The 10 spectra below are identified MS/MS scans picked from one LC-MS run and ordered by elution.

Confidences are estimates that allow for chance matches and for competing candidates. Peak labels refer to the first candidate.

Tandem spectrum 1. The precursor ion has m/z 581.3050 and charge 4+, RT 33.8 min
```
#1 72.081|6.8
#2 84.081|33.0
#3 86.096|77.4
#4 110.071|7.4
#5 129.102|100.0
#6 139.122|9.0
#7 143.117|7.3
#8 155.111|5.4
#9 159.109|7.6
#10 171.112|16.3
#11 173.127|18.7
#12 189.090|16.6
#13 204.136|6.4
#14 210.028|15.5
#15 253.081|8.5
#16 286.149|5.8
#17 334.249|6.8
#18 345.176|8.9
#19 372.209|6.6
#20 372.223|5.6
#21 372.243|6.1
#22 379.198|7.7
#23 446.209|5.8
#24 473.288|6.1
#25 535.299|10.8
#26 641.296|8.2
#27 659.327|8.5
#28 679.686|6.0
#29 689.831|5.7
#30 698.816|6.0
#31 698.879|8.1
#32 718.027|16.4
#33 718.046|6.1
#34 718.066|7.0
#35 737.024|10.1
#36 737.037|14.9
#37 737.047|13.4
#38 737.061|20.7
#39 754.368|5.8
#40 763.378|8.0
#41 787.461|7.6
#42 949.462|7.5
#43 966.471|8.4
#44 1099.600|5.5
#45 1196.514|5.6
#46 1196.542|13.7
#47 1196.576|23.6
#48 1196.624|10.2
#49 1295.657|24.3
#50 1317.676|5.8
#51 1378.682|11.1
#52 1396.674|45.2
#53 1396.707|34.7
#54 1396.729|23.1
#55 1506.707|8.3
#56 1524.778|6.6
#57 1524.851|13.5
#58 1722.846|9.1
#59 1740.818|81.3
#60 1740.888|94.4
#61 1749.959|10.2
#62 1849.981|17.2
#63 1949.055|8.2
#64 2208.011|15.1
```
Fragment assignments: y2+ = 204.136 | y4+ = 372.223 | y7+ = 659.327 | y12+ = 1099.600 | y15++ = 698.879 | y21+++ = 679.686 | y22+++ = 718.027 | y23+++ = 737.037 | b2+ = 171.112 | y1-H2O+ = 129.102 | a2+ = 143.117 | imm(V) = 72.081 | imm(K-NH3) = 84.081 | imm(L/I) = 86.096 | imm(H) = 110.071
Suggested sequence: LGDSVTTDHISPAGAIKADTPAGK (0.90)
PTMs: none
Precursor neutral mass: 2321.191 Da
Residues the ladder does not order: S4-H9, I10-P12, A13-K17, A18-T20, P21-A22, G23-K24

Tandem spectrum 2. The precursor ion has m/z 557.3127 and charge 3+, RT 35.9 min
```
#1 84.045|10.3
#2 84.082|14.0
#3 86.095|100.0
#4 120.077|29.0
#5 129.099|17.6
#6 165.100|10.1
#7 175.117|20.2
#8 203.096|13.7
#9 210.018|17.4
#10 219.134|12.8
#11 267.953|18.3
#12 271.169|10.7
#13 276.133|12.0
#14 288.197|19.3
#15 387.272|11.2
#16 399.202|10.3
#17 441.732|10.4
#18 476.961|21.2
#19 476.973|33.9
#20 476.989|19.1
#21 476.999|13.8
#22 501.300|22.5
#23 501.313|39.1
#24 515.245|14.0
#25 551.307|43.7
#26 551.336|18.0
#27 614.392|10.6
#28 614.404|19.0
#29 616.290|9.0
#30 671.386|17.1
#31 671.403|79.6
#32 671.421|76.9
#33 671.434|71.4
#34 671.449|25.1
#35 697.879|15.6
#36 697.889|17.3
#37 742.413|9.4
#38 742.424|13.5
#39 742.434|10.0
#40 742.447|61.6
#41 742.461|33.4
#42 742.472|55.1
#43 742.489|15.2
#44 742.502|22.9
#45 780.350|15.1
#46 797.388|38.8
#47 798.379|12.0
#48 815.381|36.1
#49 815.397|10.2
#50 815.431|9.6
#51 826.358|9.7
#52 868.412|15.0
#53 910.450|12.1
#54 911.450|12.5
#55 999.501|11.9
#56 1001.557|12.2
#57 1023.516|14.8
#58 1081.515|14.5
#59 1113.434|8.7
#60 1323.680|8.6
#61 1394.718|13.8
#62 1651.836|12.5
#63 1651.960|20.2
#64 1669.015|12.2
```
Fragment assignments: y1+ = 175.117 | y3+ = 387.272 | y4+ = 501.313 | y5+ = 614.404 | y6+ = 671.421 | y7+ = 742.461 | b8+ = 815.397 | b10+ = 999.501 | b8-H2O+ = 797.388 | b9-H2O+ = 910.450 | b9-NH3+ = 911.450 | parent-H2O+++ = 551.307 | imm(E-H2O) = 84.045 | imm(K-NH3) = 84.082 | imm(L/I) = 86.095
Suggested sequence: QATKEAGEIAGLNVLR (0.90)
PTMs: none
Precursor neutral mass: 1668.916 Da
Residues the ladder does not order: Q1-E8, V14-L15

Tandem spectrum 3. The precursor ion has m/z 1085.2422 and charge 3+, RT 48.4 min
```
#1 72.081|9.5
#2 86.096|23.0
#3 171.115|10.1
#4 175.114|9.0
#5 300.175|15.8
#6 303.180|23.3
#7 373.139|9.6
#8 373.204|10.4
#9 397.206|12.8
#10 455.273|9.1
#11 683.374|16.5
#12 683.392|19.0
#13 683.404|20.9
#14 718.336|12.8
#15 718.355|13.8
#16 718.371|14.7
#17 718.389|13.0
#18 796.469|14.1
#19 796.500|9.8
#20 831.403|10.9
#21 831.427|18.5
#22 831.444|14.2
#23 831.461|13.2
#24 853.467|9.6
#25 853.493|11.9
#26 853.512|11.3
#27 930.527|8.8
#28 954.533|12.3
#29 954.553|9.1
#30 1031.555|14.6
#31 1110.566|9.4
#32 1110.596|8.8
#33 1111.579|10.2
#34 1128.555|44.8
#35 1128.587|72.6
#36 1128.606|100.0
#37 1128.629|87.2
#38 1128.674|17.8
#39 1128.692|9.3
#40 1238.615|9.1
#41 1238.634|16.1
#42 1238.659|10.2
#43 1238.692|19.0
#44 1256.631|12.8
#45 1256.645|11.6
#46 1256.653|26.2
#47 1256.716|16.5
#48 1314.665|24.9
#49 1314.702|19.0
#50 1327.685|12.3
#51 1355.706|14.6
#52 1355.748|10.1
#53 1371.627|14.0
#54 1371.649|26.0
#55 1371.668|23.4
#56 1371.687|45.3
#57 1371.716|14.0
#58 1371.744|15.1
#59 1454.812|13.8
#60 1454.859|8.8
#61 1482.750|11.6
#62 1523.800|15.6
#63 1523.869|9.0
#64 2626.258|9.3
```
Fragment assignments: y3+ = 303.180 | y7+ = 718.355 | y8+ = 831.427 | y10+ = 1031.555 | y11+ = 1128.606 | y13+ = 1314.665 | y14+ = 1371.687 | b5+ = 455.273 | b7+ = 683.392 | b8+ = 796.469 | b9+ = 853.493 | b10+ = 954.533 | b13+ = 1256.653 | b14+ = 1355.748 | b15+ = 1454.812 | y11-H2O+ = 1110.596 | y11-NH3+ = 1111.579 | b13-H2O+ = 1238.659 | b16-H2O+ = 1523.800 | int EGGE = 373.139 | imm(V) = 72.081 | imm(L/I) = 86.096
Suggested sequence: ARAVGIDLGTTNSVVSVLEGGEPTVITNAEGAR (0.90)
PTMs: none
Precursor neutral mass: 3252.705 Da
Residues the ladder does not order: A1-G5, I6-D7, T11-S13, S16-E19, G21-E22, T24-V25, T27-E30, G31-R33

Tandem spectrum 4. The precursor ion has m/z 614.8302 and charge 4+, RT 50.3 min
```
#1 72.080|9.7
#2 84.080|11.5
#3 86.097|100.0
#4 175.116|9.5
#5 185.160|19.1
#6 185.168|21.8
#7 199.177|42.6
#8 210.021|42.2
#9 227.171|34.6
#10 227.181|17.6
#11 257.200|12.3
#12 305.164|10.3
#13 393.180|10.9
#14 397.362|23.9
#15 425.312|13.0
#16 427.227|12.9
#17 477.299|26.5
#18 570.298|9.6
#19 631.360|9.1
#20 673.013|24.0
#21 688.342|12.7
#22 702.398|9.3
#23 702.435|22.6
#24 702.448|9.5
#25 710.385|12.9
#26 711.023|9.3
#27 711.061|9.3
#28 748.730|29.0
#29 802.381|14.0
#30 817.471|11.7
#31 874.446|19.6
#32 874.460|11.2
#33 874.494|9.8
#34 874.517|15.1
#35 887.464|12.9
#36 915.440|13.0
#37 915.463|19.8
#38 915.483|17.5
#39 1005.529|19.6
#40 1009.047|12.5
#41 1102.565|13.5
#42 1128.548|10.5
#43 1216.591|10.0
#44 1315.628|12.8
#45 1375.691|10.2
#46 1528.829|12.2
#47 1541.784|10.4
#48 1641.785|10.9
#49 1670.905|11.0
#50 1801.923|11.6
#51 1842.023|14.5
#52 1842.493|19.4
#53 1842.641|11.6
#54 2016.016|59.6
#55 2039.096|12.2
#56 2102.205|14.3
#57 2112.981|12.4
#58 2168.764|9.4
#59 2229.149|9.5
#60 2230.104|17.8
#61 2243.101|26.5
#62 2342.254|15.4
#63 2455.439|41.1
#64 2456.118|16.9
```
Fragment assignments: y7+ = 702.435 | y9+ = 874.460 | y10+ = 1005.529 | y11+ = 1102.565 | y13+ = 1216.591 | y20+++ = 673.013 | y21+++ = 711.023 | y22+ = 2230.104 | b2+ = 227.171 | y18-NH3+ = 1801.923 | a2+ = 199.177 | imm(V) = 72.080 | imm(K-NH3) = 84.080 | imm(L/I) = 86.097
Suggested sequence: LLVNPTGRFEIGGPMGDAGLTGRK (0.90)
PTMs: none
Precursor neutral mass: 2455.292 Da
Residues the ladder does not order: P5-I11, G16-D17, A18-K24

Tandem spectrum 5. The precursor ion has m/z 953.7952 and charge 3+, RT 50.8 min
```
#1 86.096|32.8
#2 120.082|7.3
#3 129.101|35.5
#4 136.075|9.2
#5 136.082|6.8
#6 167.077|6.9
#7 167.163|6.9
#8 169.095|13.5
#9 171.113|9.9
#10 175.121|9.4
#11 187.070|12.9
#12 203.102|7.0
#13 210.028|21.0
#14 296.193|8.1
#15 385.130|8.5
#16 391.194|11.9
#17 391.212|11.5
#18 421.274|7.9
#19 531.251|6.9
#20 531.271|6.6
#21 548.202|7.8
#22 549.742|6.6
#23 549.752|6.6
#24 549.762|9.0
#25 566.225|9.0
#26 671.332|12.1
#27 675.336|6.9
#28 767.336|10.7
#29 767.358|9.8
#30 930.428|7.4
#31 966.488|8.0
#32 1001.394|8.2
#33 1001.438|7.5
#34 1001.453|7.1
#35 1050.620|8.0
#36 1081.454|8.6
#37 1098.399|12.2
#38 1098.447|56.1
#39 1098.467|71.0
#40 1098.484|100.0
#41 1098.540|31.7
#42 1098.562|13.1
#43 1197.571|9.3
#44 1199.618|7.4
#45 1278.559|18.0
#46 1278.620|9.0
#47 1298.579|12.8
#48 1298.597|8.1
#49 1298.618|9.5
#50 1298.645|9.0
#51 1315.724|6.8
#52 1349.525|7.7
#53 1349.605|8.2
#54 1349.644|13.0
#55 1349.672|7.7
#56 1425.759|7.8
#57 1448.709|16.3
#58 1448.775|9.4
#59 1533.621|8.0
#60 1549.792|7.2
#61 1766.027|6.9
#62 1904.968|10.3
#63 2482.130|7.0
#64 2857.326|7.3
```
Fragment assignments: y1+ = 175.121 | y3+ = 391.194 | y6+ = 767.336 | y8+ = 1001.438 | y9+ = 1098.484 | y9++ = 549.742 | y10+ = 1197.571 | y11+ = 1298.597 | b2+ = 187.070 | b13+ = 1349.605 | b14+ = 1448.709 | b24++ = 1278.620 | y9-NH3+ = 1081.454 | b4-H2O+ = 385.130 | b5-H2O+ = 548.202 | imm(L/I) = 86.096 | imm(F) = 120.082 | imm(Y) = 136.075
Suggested sequence: DAESYLGEKVADAVITVPAYFNDSER (0.90)
PTMs: none
Precursor neutral mass: 2858.364 Da
Residues the ladder does not order: D1-A2, E3-A13, A19-Y20, F21-D23

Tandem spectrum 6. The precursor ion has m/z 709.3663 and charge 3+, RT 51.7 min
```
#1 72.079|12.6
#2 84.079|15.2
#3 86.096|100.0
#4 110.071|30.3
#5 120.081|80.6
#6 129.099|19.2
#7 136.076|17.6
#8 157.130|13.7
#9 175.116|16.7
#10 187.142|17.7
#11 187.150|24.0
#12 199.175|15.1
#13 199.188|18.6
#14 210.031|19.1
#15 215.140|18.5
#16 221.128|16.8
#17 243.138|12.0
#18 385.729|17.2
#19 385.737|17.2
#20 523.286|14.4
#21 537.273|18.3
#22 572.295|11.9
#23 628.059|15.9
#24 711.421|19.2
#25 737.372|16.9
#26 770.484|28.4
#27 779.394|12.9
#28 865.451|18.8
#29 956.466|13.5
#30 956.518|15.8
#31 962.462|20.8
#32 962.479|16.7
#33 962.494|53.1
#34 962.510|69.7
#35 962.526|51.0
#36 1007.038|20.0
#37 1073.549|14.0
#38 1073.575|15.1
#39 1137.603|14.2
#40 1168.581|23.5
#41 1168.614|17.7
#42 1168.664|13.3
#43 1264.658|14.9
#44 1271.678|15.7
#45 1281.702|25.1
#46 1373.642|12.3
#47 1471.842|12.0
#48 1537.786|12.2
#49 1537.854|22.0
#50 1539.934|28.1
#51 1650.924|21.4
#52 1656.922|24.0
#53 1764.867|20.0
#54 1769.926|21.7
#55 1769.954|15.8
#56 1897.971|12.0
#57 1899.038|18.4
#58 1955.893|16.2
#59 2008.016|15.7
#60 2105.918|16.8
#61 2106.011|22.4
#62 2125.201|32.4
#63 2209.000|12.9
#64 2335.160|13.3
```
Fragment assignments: y1+ = 175.116 | y6+ = 737.372 | y7+ = 865.451 | y8+ = 962.510 | y13+ = 1537.786 | y15+ = 1764.867 | y16++ = 956.466 | b2+ = 215.140 | a2+ = 187.142 | imm(V) = 72.079 | imm(L/I) = 86.096 | imm(F) = 120.081
Suggested sequence: ITFNLFDDVVPKTAENFR (0.90)
PTMs: none
Precursor neutral mass: 2125.077 Da
Residues the ladder does not order: I1-T2, N4-L5, F6-V10, T13-F17

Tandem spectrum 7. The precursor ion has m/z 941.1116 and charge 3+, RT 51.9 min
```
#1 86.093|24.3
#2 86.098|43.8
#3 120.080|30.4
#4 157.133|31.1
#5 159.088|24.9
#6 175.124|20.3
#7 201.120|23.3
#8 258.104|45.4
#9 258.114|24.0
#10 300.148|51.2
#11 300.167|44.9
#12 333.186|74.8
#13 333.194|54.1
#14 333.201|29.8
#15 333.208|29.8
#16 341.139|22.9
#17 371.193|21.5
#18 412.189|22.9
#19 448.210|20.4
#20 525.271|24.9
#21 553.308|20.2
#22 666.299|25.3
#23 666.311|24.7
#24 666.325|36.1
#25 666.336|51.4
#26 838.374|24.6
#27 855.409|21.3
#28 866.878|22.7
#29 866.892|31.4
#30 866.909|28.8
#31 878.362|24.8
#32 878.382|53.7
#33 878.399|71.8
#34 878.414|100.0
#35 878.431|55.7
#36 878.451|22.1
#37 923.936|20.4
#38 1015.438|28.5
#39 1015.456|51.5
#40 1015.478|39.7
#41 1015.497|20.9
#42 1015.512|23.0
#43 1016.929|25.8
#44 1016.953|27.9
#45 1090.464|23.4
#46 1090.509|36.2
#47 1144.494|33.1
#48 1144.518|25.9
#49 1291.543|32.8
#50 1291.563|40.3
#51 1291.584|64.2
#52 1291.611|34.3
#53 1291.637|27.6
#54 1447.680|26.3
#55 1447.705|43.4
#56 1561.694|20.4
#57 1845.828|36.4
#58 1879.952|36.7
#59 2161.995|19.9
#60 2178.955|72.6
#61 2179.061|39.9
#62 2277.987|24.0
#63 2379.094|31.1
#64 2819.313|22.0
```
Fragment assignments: y3+ = 333.186 | y4+ = 448.210 | y6+ = 666.325 | y8+ = 878.399 | y9+ = 1015.456 | y10+ = 1144.494 | y11+ = 1291.563 | y13+ = 1447.680 | y15++ = 838.374 | y16++ = 866.892 | y18++ = 1016.953 | b4+ = 371.193 | y14-NH3+ = 1561.694 | y19-H2O+ = 2161.995 | b6-H2O+ = 525.271 | a2+ = 157.133 | imm(L/I) = 86.098 | imm(F) = 120.080
Suggested sequence: LADAATVFWNGPMGVFEHPDFADGTR (0.90)
PTMs: none
Precursor neutral mass: 2820.313 Da
Residues the ladder does not order: L1-A4, A5-F8, W9-N10, P12-M13, G14-V15, P19-D20, F21-A22, G24-R26

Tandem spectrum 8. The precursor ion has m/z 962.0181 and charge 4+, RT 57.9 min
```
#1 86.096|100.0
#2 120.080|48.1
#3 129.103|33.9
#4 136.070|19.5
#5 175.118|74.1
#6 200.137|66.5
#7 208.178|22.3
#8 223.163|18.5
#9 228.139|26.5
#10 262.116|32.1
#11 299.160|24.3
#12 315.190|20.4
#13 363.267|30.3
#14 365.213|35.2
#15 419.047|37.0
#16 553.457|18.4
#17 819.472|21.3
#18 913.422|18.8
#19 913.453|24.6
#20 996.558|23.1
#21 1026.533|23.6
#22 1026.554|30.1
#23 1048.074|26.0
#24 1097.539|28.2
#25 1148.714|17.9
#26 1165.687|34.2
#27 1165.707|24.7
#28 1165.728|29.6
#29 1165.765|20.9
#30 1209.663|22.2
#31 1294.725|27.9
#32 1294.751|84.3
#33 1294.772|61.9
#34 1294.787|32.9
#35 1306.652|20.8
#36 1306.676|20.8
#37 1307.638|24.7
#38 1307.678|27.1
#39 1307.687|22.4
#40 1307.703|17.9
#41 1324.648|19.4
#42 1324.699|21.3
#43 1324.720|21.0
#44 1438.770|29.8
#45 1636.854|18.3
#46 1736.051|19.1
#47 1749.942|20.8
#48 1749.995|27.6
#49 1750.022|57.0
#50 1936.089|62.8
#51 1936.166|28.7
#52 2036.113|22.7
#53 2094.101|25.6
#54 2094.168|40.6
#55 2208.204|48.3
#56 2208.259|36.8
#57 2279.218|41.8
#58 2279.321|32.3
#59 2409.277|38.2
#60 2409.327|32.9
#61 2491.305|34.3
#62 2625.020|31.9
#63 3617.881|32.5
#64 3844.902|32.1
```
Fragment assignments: y1+ = 175.118 | y10+ = 1165.707 | y11+ = 1294.751 | y15+ = 1749.995 | y17+ = 1936.089 | y19+ = 2094.168 | y20+ = 2208.204 | y21+ = 2279.218 | y33+ = 3617.881 | b9+ = 996.558 | b11+ = 1209.663 | b12+ = 1324.699 | b12-H2O+ = 1306.676 | b12-NH3+ = 1307.678 | a2+ = 200.137 | imm(L/I) = 86.096 | b12-H2O+ isotope = 1307.687
Suggested sequence: QVALALRDEVNDLEANGTSVIQVDEPALRETLPLR (0.90)
PTMs: none
Precursor neutral mass: 3844.043 Da
Residues the ladder does not order: Q1-V2, A3-E9, V10-N11, L13-E14, G17-T18, S19-V20, I21-D24, P26-L34

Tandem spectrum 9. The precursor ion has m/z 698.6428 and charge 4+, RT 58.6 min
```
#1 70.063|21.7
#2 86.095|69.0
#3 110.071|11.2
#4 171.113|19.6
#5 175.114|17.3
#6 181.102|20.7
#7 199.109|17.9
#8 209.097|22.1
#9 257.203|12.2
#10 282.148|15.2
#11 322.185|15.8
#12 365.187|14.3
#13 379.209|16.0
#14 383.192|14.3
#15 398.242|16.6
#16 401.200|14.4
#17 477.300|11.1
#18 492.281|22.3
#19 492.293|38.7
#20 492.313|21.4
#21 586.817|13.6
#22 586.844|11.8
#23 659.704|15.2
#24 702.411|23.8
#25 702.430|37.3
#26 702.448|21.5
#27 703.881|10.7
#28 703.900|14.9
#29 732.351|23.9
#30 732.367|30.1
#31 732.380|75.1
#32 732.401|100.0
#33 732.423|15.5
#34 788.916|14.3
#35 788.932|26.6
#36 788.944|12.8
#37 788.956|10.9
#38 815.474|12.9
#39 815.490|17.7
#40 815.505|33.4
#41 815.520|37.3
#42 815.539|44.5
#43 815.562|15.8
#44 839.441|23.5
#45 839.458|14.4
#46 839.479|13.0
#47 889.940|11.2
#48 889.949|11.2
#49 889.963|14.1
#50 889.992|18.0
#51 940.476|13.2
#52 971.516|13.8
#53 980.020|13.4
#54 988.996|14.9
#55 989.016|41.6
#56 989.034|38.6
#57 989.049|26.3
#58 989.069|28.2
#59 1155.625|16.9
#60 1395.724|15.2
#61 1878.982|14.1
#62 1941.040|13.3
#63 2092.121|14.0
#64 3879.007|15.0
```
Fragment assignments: y10++ = 586.817 | y12++ = 703.881 | y13++ = 732.380 | y14++ = 788.932 | y15++ = 839.458 | y16++ = 889.963 | y18++ = 989.016 | b3+ = 322.185 | b4+ = 379.209 | b5+ = 492.293 | b7+ = 702.430 | b8+ = 815.520 | y10-NH3+ = 1155.625 | y18-H2O++ = 980.020 | b4-H2O++ = 181.102 | int PTTT = 401.200 | imm(P) = 70.063 | imm(L/I) = 86.095 | imm(H) = 110.071
Suggested sequence: AHLGLPLLPTTTIGSFPQTTELRTAR (0.90)
PTMs: none
Precursor neutral mass: 2790.542 Da
Residues the ladder does not order: A1-L3, P6-L7, P9-T10, S15-F16, P17-R26

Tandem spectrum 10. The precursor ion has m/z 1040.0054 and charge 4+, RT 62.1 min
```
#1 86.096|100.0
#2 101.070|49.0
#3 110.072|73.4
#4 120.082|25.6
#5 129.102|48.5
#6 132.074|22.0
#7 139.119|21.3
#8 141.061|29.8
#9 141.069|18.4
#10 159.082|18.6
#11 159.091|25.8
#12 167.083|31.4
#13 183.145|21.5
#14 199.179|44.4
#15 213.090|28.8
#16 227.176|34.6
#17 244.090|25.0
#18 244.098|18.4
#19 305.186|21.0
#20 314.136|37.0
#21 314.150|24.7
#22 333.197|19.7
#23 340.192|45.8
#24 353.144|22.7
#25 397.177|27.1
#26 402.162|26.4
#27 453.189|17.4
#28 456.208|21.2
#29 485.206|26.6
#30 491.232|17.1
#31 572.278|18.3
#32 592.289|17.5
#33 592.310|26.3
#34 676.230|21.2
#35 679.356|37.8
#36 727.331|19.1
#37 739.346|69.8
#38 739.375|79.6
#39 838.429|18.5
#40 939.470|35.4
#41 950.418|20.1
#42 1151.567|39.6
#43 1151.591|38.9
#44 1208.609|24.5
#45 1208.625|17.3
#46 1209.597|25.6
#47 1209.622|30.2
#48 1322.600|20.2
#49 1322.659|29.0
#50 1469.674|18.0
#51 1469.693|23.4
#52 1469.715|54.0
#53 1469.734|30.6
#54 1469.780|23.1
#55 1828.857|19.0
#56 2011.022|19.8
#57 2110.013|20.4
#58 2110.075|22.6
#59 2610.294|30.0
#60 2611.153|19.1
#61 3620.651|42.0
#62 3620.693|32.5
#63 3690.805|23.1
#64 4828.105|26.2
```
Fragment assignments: y3+ = 305.186 | y6+ = 592.289 | y7+ = 739.375 | y8+ = 838.429 | y9+ = 939.470 | y11+ = 1151.567 | y32++ = 1828.857 | b4+ = 402.162 | b6+ = 572.278 | y1-H2O+ = 129.102 | int PDT = 314.136 | imm(L/I) = 86.096 | imm(Q) = 101.070 | imm(H) = 110.072 | imm(F) = 120.082 | imm(W) = 159.091
Suggested sequence: GTQDVAPLEMTKWFDTNYHYLVPELGPDTVFTADSAK (0.90)
PTMs: none
Precursor neutral mass: 4155.992 Da
Residues the ladder does not order: G1-D4, P7-G26, P27-D28, T32-D34, S35-K37

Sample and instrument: The sample is from Streptomyces globisporus. Sample conditions: strain: M1 (rhizosphere isolate); material: mycelium (intracellular proteins); time: 3 days; extract: tryptic/Lys-C peptides of TCA-precipitated protein. enzyme=trypsin. Acquisition instrument: TripleTOF 5600.